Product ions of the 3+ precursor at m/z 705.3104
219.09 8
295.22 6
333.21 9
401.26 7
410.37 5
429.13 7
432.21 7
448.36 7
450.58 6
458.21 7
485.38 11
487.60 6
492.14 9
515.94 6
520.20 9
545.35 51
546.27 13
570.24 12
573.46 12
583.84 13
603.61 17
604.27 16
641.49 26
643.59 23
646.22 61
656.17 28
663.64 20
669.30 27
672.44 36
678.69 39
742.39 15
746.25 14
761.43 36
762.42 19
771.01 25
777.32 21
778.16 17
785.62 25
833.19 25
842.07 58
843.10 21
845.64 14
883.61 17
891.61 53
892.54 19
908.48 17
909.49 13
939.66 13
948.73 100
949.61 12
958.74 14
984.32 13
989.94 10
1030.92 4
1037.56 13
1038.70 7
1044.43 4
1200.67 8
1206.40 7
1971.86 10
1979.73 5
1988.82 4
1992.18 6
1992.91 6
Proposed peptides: {"M[+15.9949]ANVEDLC[+57.0215]KEFDTPDSAR": "99%"}
Modifications: oxidation on M1 and carbamidomethylation on C8; Mass error: +0.1 ppm; Share of listed intensity explained: 51%; Cleavages seen: 11 of 17; Species: Arabidopsis thaliana; Order not shown by the fragments: N3-V4, D6-L7, C8-K9, D15-R18
Peak identities:
| m/z | ion |
|---|---|
| 448.36 | y4 |
| 545.35 | y5 |
| 646.22 | y6 |
| 761.43 | y7 |
| 908.48 | y8 |
| 1037.56 | y9 |
| 663.64 | y11 2+ |
| 777.32 | y13 2+ |
| 842.07 | y14 2+ |
| 948.73 | y16 2+ |
| 984.32 | y17 2+ |
| 219.09 | b2 |
| 432.21 | b4 |
| 1206.40 | b10 |
| 603.61 | b10 2+ |
| 785.62 | b13 2+ |
| 939.66 | y16-H2O 2+ |
| 333.21 | y3 or b3 |
| 891.61 | y15 2+ or b15 2+ |
| 546.27 | y5 M+1 |
| 762.42 | y7 M+1 |
| 909.49 | y8 M+1 |
| 1038.70 | y9 M+1 |

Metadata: Biological source: Arabidopsis thaliana. Peptides were generated by digestion with trypsin. The instrument was LTQ Orbitrap Velos. The fragment scans are low resolution (about ±0.5 m/z).